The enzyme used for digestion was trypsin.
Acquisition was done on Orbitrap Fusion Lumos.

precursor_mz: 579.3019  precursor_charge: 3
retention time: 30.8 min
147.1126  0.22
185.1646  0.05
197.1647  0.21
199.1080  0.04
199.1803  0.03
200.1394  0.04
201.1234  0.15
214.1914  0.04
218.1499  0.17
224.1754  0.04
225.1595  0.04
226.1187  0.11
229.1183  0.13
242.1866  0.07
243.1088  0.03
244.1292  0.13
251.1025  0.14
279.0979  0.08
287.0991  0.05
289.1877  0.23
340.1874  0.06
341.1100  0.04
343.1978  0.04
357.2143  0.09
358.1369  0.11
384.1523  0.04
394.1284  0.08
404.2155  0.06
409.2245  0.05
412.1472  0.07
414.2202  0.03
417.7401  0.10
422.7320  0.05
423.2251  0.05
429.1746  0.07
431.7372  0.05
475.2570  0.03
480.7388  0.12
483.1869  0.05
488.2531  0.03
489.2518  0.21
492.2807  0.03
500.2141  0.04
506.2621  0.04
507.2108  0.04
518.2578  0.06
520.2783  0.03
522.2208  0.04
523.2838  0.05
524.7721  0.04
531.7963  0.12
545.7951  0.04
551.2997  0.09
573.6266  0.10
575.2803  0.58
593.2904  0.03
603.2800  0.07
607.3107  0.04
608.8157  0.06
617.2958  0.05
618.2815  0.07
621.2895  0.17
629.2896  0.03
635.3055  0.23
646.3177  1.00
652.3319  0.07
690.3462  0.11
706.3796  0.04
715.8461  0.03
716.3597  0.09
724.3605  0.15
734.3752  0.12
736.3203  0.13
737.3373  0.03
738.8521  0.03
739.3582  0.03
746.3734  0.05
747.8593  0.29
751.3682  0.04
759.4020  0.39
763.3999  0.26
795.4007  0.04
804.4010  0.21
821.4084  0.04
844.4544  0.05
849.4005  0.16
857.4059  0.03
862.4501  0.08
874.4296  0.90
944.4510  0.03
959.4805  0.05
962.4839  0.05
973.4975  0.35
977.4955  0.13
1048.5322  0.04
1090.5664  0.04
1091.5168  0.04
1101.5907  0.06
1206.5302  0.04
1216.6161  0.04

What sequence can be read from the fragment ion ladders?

The uncharged mass of the precursor at m/z 579.3019 (3+) is 1734.884 Da.

y series from the C-terminal end, starting value H2O + H+ (19.018):
y1 147.1126: +128.0948 = K
y2 218.1499: +71.0373 = A
y3 289.1877: +71.0378 = A
y4 404.2155: +115.0278 = D
y5 518.2578: +114.0423 = N
y6 575.2803: +57.0225 = G
y7 646.3177: +71.0374 = A
y8 759.4020: +113.0843 = L/I
y9 874.4296: +115.0276 = D
y10 973.4975: +99.0679 = V
y11 1101.5907: +128.0932 = K
y12 1216.6161: +115.0254 = D
Beyond the last y ion, up to the whole peptide (MH+): 519.28 = an unread stretch

Reading from the N-terminal end, the b series starts at a proton (1.007):
b2 242.1866: +241.1793 = possibly K + L/I (order not shown)
b3 357.2143: +115.0277 = D
b4 520.2783: +163.0640 = Y
b5 635.3055: +115.0272 = D
b6 763.3999: +128.0944 = K
b8 977.4955: +214.0956 = possibly D + V (order not shown)

Together the steps give <241.1793>DYDKVDLAGNDAAK, with each open stretch written as its mass. Leu and Ile weigh the same, so both are written L.

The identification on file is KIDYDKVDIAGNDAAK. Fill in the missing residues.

- KI: calculated 241.179, observed 241.1793
Calculated mass 1734.879 Da; observed 1734.884 Da.

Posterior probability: 99%
Ion assignments:
| m/z | ion |
|---|---|
| 147.1126 | y1 |
| 218.1499 | y2 |
| 289.1877 | y3 |
| 404.2155 | y4 |
| 518.2578 | y5 |
| 575.2803 | y6 |
| 646.3177 | y7 |
| 759.4020 | y8 |
| 874.4296 | y9 |
| 973.4975 | y10 |
| 1101.5907 | y11 |
| 551.2997 | y11^2+ |
| 1216.6161 | y12 |
| 608.8157 | y12^2+ |
| 690.3462 | y13^2+ |
| 747.8593 | y14^2+ |
| 804.4010 | y15^2+ |
| 242.1866 | b2 |
| 357.2143 | b3 |
| 520.2783 | b4 |
| 635.3055 | b5 |
| 763.3999 | b6 |
| 431.7372 | b7^2+ |
| 977.4955 | b8 |
| 489.2518 | b8^2+ |
| 545.7951 | b9^2+ |
| 724.3605 | b13^2+ |
| 795.4007 | b15^2+ |
| 200.1394 | y2-18 |
| 201.1234 | y2-17 |
| 629.2896 | y7-17 |
| 857.4059 | y9-17 |
| 738.8521 | y14-18^2+ |
| 224.1754 | b2-18 |
| 225.1595 | b2-17 |
| 340.1874 | b3-17 |
| 617.2958 | b5-18 |
| 618.2815 | b5-17 |
| 746.3734 | b6-17 |
| 844.4544 | b7-18 |
| 422.7320 | b7-18^2+ |
| 423.2251 | b7-17^2+ |
| 959.4805 | b8-18 |
| 480.7388 | b8-17^2+ |
| 715.8461 | b13-17^2+ |
| 751.3682 | b14-17^2+ |
| 214.1914 | a2 |
| 492.2807 | a4 |
| 607.3107 | a5 |
| 573.6266 | precursor-17^3+ |
| 229.1183 | int ID |
| 243.1088 | int AGN |
| 244.1292 | int DK |
| 251.1025 | int DY-28 |
| 279.0979 | int DY |
| 287.0991 | int GND |
| 343.1978 | int DKV |
| 358.1369 | int AGND |
| 394.1284 | int DYD |
| 506.2621 | int YDKV |
| 507.2108 | int IDYD |
| 522.2208 | int DYDK |
| 739.3582 | y14-18^2+ isotope |